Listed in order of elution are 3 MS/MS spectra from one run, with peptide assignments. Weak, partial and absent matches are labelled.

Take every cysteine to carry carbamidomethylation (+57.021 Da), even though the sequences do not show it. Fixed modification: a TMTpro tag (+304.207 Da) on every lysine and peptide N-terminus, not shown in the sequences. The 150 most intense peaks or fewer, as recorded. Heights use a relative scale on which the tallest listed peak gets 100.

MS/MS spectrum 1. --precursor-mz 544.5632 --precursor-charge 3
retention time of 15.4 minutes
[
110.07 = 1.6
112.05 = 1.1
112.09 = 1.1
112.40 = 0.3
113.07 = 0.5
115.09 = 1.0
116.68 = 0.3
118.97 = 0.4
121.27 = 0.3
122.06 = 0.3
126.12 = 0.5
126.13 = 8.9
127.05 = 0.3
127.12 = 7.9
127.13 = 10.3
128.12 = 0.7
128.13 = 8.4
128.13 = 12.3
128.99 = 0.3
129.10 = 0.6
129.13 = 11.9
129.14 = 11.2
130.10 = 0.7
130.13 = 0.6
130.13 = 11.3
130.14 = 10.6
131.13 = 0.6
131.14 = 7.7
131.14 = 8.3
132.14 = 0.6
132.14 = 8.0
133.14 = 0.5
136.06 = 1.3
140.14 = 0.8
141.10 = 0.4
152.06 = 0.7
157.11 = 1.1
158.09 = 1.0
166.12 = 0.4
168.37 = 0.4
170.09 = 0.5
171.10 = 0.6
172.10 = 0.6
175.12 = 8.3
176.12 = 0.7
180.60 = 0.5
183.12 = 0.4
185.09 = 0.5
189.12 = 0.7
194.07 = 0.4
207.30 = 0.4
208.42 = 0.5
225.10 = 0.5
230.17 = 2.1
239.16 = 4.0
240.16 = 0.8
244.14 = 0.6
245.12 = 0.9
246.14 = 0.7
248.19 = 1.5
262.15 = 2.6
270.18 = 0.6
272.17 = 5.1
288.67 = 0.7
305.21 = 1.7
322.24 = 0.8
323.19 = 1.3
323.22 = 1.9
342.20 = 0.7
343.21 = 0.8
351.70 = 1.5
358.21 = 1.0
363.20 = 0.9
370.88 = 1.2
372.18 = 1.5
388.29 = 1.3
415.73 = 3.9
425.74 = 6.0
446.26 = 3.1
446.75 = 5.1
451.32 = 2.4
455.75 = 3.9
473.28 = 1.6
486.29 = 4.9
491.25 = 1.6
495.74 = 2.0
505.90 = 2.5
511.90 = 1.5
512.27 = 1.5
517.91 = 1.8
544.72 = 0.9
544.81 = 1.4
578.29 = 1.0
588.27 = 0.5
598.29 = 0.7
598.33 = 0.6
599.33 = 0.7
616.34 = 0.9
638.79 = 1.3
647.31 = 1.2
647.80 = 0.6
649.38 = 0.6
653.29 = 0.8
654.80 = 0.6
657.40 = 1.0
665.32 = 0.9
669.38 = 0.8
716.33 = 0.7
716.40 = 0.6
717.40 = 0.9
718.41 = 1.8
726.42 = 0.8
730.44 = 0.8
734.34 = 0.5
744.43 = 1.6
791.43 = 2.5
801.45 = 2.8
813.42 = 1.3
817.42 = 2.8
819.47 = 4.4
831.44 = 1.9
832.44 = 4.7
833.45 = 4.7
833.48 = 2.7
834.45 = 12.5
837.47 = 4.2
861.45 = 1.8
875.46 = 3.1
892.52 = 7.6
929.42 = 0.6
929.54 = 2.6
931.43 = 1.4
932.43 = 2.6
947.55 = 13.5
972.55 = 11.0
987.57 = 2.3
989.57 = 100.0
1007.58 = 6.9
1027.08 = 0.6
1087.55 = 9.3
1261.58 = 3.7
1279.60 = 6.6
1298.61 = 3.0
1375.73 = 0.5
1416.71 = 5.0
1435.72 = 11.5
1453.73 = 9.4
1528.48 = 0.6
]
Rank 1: DRS(ph)GSSQS(ph)TSR (prob. 35%); alternatively DRS(ph)GSS(ph)QSTSR (prob. 20%); alternatively DRS(ph)GSSQST(ph)SR (prob. 20%); alternatively DRS(ph)GS(ph)SQSTSR (prob. 5%); alternatively something else (prob. 20%)
The site of the modification is ambiguous.
Organism: Mus musculus
Annotated peaks, taking the likeliest candidate: [(175.12, "y1+"), (262.15, "y2+"), (363.20, "y3+"), (288.67, "b2++"), (372.18, "b3++"), (157.11, "y1-H2O+"), (158.09, "y1-NH3+"), (244.14, "y2-H2O+"), (245.12, "y2-NH3+"), (647.31, "y6-H3PO4+"), (734.34, "y7-H3PO4+"), (323.19, "b3-H3PO4++"), (351.70, "b4-H3PO4++"), (511.90, "precursor-H3PO4+++"), (112.09, "immonium R-NH3"), (305.21, "cleaved tag"), (126.12, "reporter ion"), (126.13, "reporter ion"), (127.12, "reporter ion"), (127.13, "reporter ion"), (128.12, "reporter ion"), (128.13, "reporter ion"), (128.13, "reporter ion"), (129.13, "reporter ion"), (129.14, "reporter ion"), (130.13, "reporter ion"), (130.13, "reporter ion"), (130.14, "reporter ion"), (131.13, "reporter ion"), (131.14, "reporter ion"), (131.14, "reporter ion"), (132.14, "reporter ion"), (132.14, "reporter ion"), (133.14, "reporter ion"), (176.12, "y1+ iso1")]

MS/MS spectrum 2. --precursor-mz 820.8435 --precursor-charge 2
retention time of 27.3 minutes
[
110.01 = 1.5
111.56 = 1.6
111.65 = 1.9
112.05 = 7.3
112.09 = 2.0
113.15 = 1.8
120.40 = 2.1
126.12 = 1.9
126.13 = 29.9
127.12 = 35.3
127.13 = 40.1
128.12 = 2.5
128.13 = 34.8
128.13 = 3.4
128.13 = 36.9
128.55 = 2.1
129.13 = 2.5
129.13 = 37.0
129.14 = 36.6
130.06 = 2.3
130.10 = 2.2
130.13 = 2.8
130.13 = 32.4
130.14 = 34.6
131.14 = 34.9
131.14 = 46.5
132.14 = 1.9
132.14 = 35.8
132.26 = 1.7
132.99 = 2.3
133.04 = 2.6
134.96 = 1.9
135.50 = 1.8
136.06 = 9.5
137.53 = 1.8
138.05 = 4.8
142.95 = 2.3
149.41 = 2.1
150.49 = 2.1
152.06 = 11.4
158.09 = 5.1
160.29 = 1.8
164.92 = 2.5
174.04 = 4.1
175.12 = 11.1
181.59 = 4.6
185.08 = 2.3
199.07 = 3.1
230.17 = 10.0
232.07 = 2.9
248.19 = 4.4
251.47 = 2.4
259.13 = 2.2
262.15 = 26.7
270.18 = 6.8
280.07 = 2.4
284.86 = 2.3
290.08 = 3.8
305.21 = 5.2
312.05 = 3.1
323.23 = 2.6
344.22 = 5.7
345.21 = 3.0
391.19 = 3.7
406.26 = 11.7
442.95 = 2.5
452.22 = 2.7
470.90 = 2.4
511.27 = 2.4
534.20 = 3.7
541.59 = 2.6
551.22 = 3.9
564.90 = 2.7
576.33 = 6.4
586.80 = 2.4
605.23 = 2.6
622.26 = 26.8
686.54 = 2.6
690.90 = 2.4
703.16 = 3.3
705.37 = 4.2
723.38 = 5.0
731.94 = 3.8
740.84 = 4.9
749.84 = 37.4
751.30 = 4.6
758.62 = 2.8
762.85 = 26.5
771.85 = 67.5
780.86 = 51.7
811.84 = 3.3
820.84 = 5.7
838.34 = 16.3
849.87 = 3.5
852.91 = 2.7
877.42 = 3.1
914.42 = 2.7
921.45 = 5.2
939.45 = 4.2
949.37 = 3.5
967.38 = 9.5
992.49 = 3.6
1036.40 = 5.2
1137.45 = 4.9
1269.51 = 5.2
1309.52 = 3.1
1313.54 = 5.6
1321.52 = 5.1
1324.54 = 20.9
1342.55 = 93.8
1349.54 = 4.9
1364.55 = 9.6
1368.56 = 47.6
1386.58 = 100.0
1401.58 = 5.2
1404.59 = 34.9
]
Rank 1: TTS(ph)ESEACESR (prob. 90%); alternatively TT(ph)SESEACESR (prob. 10%)
The site of the modification is ambiguous.
Mods: phosphorylation on S3
Molecular formula: C54[13C]7H103N16[15N]2O30PS
Intensity explained: 52%
Organism: Mus musculus
Annotated peaks, taking the likeliest candidate: [(175.12, "y1+"), (262.15, "y2+"), (391.19, "y3+"), (551.22, "y4+"), (622.26, "y5+"), (751.30, "y6+"), (838.34, "y7+"), (967.38, "y8+"), (406.26, "b1+"), (158.09, "y1-NH3+"), (534.20, "y4-NH3+"), (605.23, "y5-NH3+"), (949.37, "y8-H2O+"), (1036.40, "y9-H3PO4+"), (1137.45, "y10-H3PO4+"), (576.33, "b3-H3PO4+"), (705.37, "b4-H3PO4+"), (921.45, "b6-H3PO4+"), (992.49, "b7-H3PO4+"), (771.85, "precursor-H3PO4++"), (811.84, "precursor-H2O++"), (820.84, "precursor++"), (112.09, "immonium R-NH3"), (133.04, "immonium C(cam)"), (305.21, "cleaved tag"), (126.12, "reporter ion"), (126.13, "reporter ion"), (127.12, "reporter ion"), (127.13, "reporter ion"), (128.12, "reporter ion"), (128.13, "reporter ion"), (128.13, "reporter ion"), (128.13, "reporter ion"), (129.13, "reporter ion"), (129.13, "reporter ion"), (129.14, "reporter ion"), (130.13, "reporter ion"), (130.13, "reporter ion"), (130.14, "reporter ion"), (131.14, "reporter ion"), (131.14, "reporter ion"), (132.14, "reporter ion"), (132.14, "reporter ion")]

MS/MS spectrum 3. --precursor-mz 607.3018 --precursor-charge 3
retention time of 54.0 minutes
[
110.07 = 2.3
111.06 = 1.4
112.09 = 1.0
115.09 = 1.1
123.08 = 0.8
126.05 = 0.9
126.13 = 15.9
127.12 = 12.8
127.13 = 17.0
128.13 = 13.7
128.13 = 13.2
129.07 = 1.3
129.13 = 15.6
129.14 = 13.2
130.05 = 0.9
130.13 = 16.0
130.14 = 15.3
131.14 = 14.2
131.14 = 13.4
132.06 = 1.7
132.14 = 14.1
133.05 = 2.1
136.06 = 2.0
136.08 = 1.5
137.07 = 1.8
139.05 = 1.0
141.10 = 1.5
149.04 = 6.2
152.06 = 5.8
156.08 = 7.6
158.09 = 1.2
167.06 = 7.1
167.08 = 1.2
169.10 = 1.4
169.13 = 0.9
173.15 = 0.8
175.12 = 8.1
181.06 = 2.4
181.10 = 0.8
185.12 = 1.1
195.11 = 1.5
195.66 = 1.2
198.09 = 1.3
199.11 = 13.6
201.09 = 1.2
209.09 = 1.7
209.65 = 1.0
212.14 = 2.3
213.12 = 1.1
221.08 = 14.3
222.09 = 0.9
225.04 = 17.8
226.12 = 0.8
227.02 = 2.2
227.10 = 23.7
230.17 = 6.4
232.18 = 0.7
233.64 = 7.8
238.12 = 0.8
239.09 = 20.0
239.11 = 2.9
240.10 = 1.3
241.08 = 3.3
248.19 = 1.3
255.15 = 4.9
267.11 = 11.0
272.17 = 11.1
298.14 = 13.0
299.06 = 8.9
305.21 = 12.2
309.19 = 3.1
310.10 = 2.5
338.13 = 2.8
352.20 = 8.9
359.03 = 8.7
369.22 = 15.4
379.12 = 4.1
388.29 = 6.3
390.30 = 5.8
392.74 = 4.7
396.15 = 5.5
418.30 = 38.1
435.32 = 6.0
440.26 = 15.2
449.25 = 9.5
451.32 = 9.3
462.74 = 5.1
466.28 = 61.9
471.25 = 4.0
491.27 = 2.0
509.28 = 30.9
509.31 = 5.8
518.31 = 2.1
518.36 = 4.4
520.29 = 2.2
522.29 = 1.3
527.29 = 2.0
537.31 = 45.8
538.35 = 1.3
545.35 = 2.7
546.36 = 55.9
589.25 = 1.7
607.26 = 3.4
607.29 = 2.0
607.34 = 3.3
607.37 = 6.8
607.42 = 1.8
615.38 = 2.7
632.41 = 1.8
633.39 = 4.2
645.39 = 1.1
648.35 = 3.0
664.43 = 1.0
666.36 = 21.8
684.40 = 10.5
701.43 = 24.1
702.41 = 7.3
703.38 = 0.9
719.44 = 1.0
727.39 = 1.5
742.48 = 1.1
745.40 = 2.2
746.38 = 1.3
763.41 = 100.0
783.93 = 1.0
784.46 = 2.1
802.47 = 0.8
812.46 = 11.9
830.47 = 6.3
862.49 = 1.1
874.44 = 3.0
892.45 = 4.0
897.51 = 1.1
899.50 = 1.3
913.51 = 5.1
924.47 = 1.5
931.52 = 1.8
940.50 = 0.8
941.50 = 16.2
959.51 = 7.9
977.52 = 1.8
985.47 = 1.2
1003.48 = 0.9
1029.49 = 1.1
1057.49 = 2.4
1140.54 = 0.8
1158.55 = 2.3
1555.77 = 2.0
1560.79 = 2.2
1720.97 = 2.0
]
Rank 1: LQSS(ph)QEPEAPPPR (prob. 95%)
Mods: phosphorylation on S4
Molecular formula: C69[13C]7H124N19[15N]2O28P
Intensity explained: 64%
Organism: Mus musculus
Annotated peaks: [(175.12, "y1+"), (272.17, "y2+"), (369.22, "y3+"), (185.12, "y3++"), (466.28, "y4+"), (233.64, "y4++"), (537.31, "y5+"), (666.36, "y6+"), (763.41, "y7+"), (892.45, "y8+"), (418.30, "b1+"), (546.36, "b2+"), (633.39, "b3+"), (1057.49, "b6+"), (158.09, "y1-NH3+"), (255.15, "y2-NH3+"), (352.20, "y3-NH3+"), (449.25, "y4-NH3+"), (520.29, "y5-NH3+"), (648.35, "y6-H2O+"), (745.40, "y7-H2O+"), (746.38, "y7-NH3+"), (874.44, "y8-H2O+"), (1003.48, "y9-NH3+"), (615.38, "b3-H2O+"), (702.41, "b4-H3PO4+"), (830.47, "b5-H3PO4+"), (959.51, "b6-H3PO4+"), (390.30, "a1+"), (518.36, "a2+"), (1029.49, "a6+"), (141.10, "AP-CO internal"), (169.10, "AP internal"), (195.11, "PP internal"), (199.11, "EP-CO internal"), (201.09, "EA internal"), (209.09, "EP-H2O internal"), (227.10, "EP internal"), (298.14, "PEA internal"), (112.09, "immonium R-NH3"), (305.21, "cleaved tag"), (126.13, "reporter ion"), (127.12, "reporter ion"), (127.13, "reporter ion"), (128.13, "reporter ion"), (128.13, "reporter ion"), (129.13, "reporter ion"), (129.14, "reporter ion"), (130.13, "reporter ion"), (130.14, "reporter ion"), (131.14, "reporter ion"), (131.14, "reporter ion"), (132.14, "reporter ion")]

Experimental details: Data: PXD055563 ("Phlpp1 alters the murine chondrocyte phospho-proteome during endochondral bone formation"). The biological source of the sample is Mus musculus. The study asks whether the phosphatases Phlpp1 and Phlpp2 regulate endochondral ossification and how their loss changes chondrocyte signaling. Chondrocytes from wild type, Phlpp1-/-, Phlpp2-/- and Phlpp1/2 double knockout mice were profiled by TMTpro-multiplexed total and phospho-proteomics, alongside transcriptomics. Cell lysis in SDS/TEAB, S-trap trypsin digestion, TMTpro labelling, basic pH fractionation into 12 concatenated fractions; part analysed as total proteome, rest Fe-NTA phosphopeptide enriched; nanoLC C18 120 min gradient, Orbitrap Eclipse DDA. Experimental condition: material: chondrocytes; extract: phosphopeptide enriched (Fe-NTA); fraction: 09. Proteins were digested with trypsin.